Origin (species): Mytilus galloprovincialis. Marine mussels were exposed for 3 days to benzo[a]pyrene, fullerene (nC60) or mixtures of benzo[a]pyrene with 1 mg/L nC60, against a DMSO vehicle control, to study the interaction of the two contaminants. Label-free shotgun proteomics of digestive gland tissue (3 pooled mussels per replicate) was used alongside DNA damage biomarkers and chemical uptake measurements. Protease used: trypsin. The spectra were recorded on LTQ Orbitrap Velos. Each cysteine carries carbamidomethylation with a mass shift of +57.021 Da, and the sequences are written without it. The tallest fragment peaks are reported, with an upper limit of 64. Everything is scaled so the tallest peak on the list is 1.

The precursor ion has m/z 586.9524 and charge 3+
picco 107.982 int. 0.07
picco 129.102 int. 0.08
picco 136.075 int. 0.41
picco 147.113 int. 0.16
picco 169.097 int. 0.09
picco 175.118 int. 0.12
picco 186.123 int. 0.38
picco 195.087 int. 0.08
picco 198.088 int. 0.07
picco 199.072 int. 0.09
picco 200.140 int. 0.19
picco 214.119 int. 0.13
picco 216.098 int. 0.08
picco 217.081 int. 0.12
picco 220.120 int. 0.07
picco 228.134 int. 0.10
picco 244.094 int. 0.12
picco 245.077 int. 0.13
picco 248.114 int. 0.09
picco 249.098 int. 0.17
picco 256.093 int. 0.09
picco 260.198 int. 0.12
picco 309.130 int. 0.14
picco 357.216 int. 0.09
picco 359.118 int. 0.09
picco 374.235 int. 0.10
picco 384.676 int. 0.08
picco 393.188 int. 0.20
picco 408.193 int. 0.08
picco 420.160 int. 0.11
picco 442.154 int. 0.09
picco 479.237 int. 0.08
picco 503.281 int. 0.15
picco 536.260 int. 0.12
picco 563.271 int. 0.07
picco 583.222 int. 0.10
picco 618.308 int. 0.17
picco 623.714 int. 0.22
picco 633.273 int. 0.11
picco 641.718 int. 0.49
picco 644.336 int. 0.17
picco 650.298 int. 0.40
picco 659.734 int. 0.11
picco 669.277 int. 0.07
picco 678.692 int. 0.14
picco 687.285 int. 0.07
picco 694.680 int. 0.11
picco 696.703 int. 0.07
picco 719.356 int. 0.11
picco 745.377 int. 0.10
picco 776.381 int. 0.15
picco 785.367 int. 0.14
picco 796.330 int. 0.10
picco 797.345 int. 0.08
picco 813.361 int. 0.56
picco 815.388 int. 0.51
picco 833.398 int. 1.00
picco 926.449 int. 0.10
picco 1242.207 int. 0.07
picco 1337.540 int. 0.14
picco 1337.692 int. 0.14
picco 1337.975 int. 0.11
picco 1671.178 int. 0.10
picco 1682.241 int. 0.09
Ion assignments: y1 +K = 147.113 | y2 +L = 260.198 | y3 +N = 374.235 | y4 +E = 503.281 | y5 +D = 618.308 | y6 +T = 719.356 | y7 +G = 776.381 | y8 +G = 833.398 | b2 +NV = 214.119 | b4 +QH = 479.237 | b5 +G = 536.260 | b6 +N = 650.298 | b7 +Y = 813.361 | b8 +L = 926.449 | y1-H2O = 129.102 | y3-NH3 = 357.216 | y8-H2O = 815.388 | y8-H2O++ = 408.193 | b6-NH3 = 633.273 | b7-NH3 = 796.330 | a2 = 186.123 | a7 = 785.367 | internal HG = 195.087 | internal GGT-H2O = 198.088 | internal TD-H2O = 199.072 | internal VQ-CO = 200.140 | internal GGT = 216.098 | internal TD = 217.081 | internal VQ = 228.134 | internal EN = 244.094 | internal DE = 245.077 | internal HGN = 309.130 | internal DEN = 359.118 | Y immonium = 136.075
Call: NVQHGNYLGGTDENLK
Certainty: confident
Modifications: none
Molecular formula: C74H115N23O27
Explained intensity: 64%
Bond coverage: 13 of 15
Observed mass: 1757.835 Da
Residues whose order the peaks leave open: N1-V2, Q3-H4